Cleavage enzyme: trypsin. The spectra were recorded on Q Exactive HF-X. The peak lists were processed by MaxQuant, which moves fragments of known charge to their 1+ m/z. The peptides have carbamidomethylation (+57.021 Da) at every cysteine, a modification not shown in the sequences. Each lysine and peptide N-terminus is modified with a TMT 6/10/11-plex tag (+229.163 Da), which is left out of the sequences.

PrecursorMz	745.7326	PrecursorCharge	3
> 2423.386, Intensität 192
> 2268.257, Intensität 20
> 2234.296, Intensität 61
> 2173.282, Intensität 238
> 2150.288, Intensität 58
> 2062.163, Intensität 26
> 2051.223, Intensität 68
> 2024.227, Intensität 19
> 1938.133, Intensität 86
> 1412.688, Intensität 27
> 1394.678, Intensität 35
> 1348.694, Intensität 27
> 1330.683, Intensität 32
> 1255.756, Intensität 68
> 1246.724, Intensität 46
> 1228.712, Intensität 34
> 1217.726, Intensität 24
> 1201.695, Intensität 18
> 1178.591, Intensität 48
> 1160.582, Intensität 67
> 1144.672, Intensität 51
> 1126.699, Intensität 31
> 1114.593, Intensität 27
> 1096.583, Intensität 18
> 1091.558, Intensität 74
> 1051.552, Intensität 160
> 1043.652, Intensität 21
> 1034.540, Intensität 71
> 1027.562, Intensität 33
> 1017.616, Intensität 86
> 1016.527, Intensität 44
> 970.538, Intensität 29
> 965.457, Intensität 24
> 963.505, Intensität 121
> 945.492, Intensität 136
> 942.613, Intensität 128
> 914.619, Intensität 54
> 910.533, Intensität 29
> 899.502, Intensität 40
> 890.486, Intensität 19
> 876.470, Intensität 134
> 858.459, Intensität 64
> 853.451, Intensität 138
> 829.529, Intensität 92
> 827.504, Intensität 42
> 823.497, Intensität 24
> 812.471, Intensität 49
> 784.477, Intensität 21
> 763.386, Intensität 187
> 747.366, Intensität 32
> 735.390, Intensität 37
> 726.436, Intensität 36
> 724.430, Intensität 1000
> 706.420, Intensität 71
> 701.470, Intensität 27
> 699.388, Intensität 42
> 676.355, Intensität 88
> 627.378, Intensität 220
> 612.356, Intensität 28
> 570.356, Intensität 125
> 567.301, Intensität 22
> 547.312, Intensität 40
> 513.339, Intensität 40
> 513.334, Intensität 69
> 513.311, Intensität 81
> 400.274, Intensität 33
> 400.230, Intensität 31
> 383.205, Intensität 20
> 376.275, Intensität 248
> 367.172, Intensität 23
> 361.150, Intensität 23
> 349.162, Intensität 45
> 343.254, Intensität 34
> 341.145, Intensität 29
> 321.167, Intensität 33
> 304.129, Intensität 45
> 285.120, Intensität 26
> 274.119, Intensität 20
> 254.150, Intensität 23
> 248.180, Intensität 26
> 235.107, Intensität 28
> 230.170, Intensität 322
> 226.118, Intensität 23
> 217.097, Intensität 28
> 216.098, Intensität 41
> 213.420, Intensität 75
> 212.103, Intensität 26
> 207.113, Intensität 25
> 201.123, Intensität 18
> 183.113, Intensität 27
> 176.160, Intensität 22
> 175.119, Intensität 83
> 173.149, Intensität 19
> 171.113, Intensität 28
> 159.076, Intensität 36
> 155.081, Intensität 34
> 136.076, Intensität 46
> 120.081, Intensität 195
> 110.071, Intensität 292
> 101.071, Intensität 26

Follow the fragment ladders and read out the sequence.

The precursor ion at m/z 745.7326 carries charge 3+, so its neutral mass is 2234.176 Da.

The y series is read from the C-terminus and starts from water plus a proton (19.018):
y1 376.275: +357.257 = K(+229.16)
y2 513.334: +137.059 = H
y3 570.356: +57.022 = G
y4 627.378: +57.022 = G
y5 724.430: +97.052 = P
y6 823.497: +99.067 = V
y7 910.533: +87.036 = S
From the last y ion to the intact peptide (MH+): 1324.65 = a stretch that the mass alone does not identify

The b-ion series, read from the N-terminus, with a start of 1.007 (one proton):
b2 400.274: +399.267 = a gap that may be A + V, or G + L/I, after taking off the terminal +229.16 (this step gives no order)
b3 547.312: +147.038 = M(+15.99)
b4 676.355: +129.043 = E
b5 763.386: +87.031 = S
b6 876.470: +113.084 = L/I
b7 963.505: +87.035 = S
b8 1034.540: +71.035 = A
b9 1091.558: +57.018 = G
b10 1178.591: +87.033 = S
b12 1412.688: +234.097 = a gap that may be A + Y, or F + S, or H + P (this step gives no order)

From b 1178.591, y 910.533 and the neutral mass: 147.07 = F

So far the sequence reads <399.267>M(ox)ESLSAGSFSVPGGHK, with masses in place of the unread parts. L is written for L/I.

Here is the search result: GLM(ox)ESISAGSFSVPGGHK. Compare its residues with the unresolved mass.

399.267 Da is (tmt)-GL, whose residues add up to 399.268.
The whole peptide comes to 2234.177 Da, against 2234.176 measured.

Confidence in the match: almost certain, 99%
Annotated peaks: immonium H = 110.071, immonium F = 120.081, int. PG = 155.081, int. SA = 159.076, int. SI-18 = 183.113, int. SI = 201.123, int. SF-28 = 207.113, int. PGG = 212.103, int. SAG = 216.098, int. SF-18 = 217.097, whole tag = 230.170, int. SF = 235.107, int. VPG = 254.150, int. PGGH = 349.162, y1 = 376.275, b2 = 400.274, y2 = 513.334, b3 = 547.312, y3 = 570.356, b4-64 = 612.356, y4 = 627.378, b4 = 676.355, b5-64 = 699.388, y5 = 724.430, a5 = 735.390, b5 = 763.386, b6-64 = 812.471, y6 = 823.497, b6-18 = 858.459, b6 = 876.470, b7-64 = 899.502, y7 = 910.533, b7-18 = 945.492, b7 = 963.505, b8-64 = 970.538, b8-18 = 1016.527, b9-64 = 1027.562, b8 = 1034.540, b9 = 1091.558, b10-64 = 1114.593, b10-18 = 1160.582, b10 = 1178.591, b12-64 = 1348.694, b12-18 = 1394.678, b12 = 1412.688